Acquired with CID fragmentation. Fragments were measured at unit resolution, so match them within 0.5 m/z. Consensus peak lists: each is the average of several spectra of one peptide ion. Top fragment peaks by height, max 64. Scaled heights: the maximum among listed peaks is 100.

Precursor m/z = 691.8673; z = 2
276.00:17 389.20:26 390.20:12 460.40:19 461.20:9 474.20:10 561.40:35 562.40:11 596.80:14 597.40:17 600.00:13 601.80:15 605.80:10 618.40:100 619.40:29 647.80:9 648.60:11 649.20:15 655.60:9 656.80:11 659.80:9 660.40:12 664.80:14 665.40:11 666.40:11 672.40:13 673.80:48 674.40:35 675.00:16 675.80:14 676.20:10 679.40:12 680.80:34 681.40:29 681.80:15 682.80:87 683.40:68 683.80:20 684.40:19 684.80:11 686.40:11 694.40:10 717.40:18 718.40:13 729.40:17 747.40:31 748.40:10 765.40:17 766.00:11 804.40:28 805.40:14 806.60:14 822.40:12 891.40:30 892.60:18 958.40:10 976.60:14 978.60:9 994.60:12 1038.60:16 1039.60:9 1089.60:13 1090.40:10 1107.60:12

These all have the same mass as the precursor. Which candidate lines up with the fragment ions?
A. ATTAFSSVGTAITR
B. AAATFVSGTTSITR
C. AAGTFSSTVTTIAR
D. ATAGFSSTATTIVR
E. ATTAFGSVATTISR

Choice A (ATTAFSSVGTAITR).

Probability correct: 99%
What each peak is: 276.00 is y2; 389.20 is y3; 460.40 is y4; 474.20 is b5-H2O; 561.40 is y5; 562.40 is y5 isotope; 605.80 is y12++; 618.40 is y6; 619.40 is y6 isotope; 682.80 is parent-H2O++; 717.40 is y7; 747.40 is b8-H2O; 748.40 is b8-H2O isotope; 765.40 is b8; 804.40 is y8 or b9-H2O; 822.40 is b9; 891.40 is y9; 892.60 is y9 isotope; 994.60 is b11; 1038.60 is y10; 1039.60 is y10 isotope; 1089.60 is b12-H2O; 1090.40 is b12-H2O isotope; 1107.60 is b12